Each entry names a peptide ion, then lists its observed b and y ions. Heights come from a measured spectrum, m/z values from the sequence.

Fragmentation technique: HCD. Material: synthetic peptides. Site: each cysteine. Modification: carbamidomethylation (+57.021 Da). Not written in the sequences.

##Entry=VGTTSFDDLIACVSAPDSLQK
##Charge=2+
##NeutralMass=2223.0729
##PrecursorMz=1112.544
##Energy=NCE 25
         m/z         相対強度           帰属
--------------------------------------
     147.113            5           y1
     258.145            6           b3
     275.171           10           y2
     359.193            2           b4
     388.255            4           y3
     446.225            3           b5
     475.287           11           y4
     590.314            3           y5
     687.367           88           y6
     708.320            8           b7
     758.404           28           y7
     823.347           10           b8
     845.436           59           y8
     936.431           15           b9
     944.505           23           y9
    1049.515           25          b10
    1104.535           61          y10
    1120.552           11          b11
    1175.573          100          y11
    1280.583            6          b12
    1288.657           30          y12
    1379.651            9          b13
    1401.741            9          y13
    1516.768            8          y14
    1537.720            6          b15
    1631.795           10          y15
    1778.863            5          y16
$$$$

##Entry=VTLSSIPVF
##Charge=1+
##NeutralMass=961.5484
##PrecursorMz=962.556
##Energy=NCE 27
         m/z         相対強度           帰属
--------------------------------------
     201.123           10           b2
     265.155            8           y2
     314.207            7           b3
     362.207          100           y3
     401.239           16           b4
     475.292           10           y4
     488.271           17           b5
     601.356           17           b6
     698.408            2           b7
$$$$

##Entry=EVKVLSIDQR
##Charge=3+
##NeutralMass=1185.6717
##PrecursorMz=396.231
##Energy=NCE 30
         m/z         相対強度           帰属
--------------------------------------
     175.119            9           y1
     209.606            1        y3 2+
     229.118            2           b2
     266.148            2        y4 2+
     303.178          100           y2
     357.213            1           b3
     418.204           58           y3
     456.282            5           b4
     479.788            1        y8 2+
     531.289           17           y4
     569.366            1           b5
     618.321           21           y5
     656.398            4           b6
     731.405            3           y6
     830.473            2           y7
$$$$

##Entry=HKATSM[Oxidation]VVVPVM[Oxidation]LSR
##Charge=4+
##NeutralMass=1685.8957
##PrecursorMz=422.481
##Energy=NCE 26
         m/z         相対強度           帰属
--------------------------------------
     175.119            7           y1
     188.121            1        y3 2+
     261.639            5        y4 2+
     262.151           10           y2
     266.161            1           b2
     290.822            1        b8 3+
     323.844            1        b9 3+
     336.660            3        b6 2+
     337.198            1           b3
     356.195            3       b10 3+
     359.699           11        y6 2+
     375.235           39           y3
     386.195           23        b7 2+
     409.234            1        y7 2+
     435.729           77        b8 2+
     438.230            1       b12 3+
     438.246            1           b4
     485.263          100        b9 2+
     522.270           60           y4
     525.278            1           b5
     533.789           12       b10 2+
     583.324            8       b11 2+
     621.339            5           y5
     656.841            1       b12 2+
     672.313            1           b6
     718.392            4           y6
     771.382            4           b7
     870.450            7           b8
     969.519            4           b9
$$$$

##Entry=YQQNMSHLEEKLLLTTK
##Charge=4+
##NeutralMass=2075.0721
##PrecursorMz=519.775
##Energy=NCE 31
         m/z         相対強度           帰属
--------------------------------------
     147.113           62           y1
     248.160           47           y2
     288.192            5        y5 2+
     292.129          100           b2
     349.208           67           y3
     408.781            8        y7 2+
     442.266           10       y11 3+
     462.292           92           y4
     534.231            7           b4
     552.971           11       y14 3+
     575.376           96           y5
     595.657           31       y15 3+
     662.895           32       y11 2+
     688.460           49           y6
     706.411           73       y12 2+
     771.932           45       y13 2+
     828.953           44       y14 2+
     945.598           20           y8
    1074.641            8           y9
    1187.725            6          y10
$$$$